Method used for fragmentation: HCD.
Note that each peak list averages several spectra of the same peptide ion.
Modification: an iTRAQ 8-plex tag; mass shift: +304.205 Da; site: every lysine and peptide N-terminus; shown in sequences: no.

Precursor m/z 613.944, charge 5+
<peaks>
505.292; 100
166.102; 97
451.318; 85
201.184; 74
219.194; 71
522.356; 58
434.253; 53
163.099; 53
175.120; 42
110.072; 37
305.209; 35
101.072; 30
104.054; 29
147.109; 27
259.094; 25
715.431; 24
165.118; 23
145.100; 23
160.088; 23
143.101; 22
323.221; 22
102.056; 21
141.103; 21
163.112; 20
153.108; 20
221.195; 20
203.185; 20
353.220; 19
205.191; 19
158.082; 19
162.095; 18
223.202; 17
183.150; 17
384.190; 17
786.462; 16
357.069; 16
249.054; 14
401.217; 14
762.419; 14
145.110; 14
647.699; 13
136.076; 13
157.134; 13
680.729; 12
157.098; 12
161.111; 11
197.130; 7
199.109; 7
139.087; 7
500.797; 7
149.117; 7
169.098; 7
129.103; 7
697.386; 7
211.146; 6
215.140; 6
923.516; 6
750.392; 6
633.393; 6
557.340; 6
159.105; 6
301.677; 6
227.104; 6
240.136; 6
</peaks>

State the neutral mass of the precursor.
3064.684 Da, calculated as (m/z − 1.00728) × 5.

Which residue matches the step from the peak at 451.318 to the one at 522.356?
The match is alanine (A): gap 71.038, residue mass 71.037.

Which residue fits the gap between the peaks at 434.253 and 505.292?
Between the peaks lies a gap of 71.039, matching alanine (A), for which the residue mass is 71.037.

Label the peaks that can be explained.
505.29 = b2; 451.32 = y1; 522.36 = y2; 434.25 = b1; 110.07 = Imm-H; 305.21 = intact tag; 101.07 = Imm-Q; 104.05 = Imm-M; 715.43 = b4; 102.06 = Imm-E; 353.22 = internal APLA; 786.46 = b5; 762.42 = b15^3+; 647.70 = b12^3+; 680.73 = b13^3+; 697.39 = b10^2+; 633.39 = y3-NH3

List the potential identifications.
EAPLAIELDHDKVMNMQAK - 99%